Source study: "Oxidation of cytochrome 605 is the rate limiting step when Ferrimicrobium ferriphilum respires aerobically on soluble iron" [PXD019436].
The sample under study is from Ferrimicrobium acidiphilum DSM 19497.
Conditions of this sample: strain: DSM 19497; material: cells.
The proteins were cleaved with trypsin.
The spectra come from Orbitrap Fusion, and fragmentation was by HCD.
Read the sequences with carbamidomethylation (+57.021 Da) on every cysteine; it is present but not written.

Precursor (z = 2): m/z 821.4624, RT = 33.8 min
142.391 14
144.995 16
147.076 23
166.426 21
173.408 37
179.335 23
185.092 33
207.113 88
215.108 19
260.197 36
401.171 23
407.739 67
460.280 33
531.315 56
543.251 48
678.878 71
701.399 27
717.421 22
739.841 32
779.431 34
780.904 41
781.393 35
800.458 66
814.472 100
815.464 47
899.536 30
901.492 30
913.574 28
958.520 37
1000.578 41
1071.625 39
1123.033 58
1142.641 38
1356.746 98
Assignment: VSVPSTATVVINVAER
Estimated confidence: 90%
Modified residues: none | Molecular formula: C71H124N20O24 | Theoretical neutral mass: 1640.9097 Da | Backbone bonds with an ion: 6 of 15 | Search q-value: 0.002 | Protein match: Choice-of-anchor A domain-containing protein (FEAC_23080, A0A0D8FRM0) | Location: 156-171 | Precursor neutral mass: 1640.910 Da | Order not fixed by the main ion series: V1-V3, P4-T6, I11-R16
Annotated peaks: y13++ = 678.88, y6+ = 701.40, y7+ = 800.46, y8+ = 899.54, y9+ = 1000.58, y10+ = 1071.63, y13+ = 1356.75